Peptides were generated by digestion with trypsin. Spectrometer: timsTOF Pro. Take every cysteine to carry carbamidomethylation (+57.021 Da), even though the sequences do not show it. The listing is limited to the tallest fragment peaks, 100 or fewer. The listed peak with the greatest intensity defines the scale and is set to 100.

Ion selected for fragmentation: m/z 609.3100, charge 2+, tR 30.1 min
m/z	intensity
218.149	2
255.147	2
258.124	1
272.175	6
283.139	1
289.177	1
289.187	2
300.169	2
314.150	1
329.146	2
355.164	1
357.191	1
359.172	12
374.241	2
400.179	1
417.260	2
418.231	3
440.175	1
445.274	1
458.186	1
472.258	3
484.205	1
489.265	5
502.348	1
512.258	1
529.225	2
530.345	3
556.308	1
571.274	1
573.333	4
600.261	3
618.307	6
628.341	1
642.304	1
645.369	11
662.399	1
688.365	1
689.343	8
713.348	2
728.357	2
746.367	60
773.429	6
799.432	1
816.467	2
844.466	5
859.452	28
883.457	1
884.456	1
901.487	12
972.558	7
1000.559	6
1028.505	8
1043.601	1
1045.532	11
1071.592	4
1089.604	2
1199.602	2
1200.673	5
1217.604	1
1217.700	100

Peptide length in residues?
Residue count: 12.

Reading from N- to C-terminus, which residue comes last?
Lysine, written K.

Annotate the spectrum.
y2 +AK: 218.149
y3 +A: 289.187
y4 +E: 418.231
y5 +A: 489.265
y6 +E: 618.307
y7 +A: 689.343
y8 +G: 746.367
y9 +L: 859.452
y10 +W: 1045.532
b3 +TAW: 359.172
b4 +L: 472.258
y8-H2O: 728.357
y10-NH3: 1028.505
int. AW: 258.124
int. WL-CO: 272.175
int. WL: 300.169
int. GAEA: 329.146
int. WLG: 357.191

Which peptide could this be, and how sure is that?
TAWLGAEAEAAK
Estimated probability: 99%
Likely co-fragmented peptide: RFLLDQAGVAK/2 at m/z 609.35, with y4 374.241, b3 417.260, y5 445.274, b4 530.345, y6 573.333, b5 645.369, y7 688.365, b6 773.429, b7 844.466, b8 901.487, b9 1000.559, b10 1071.592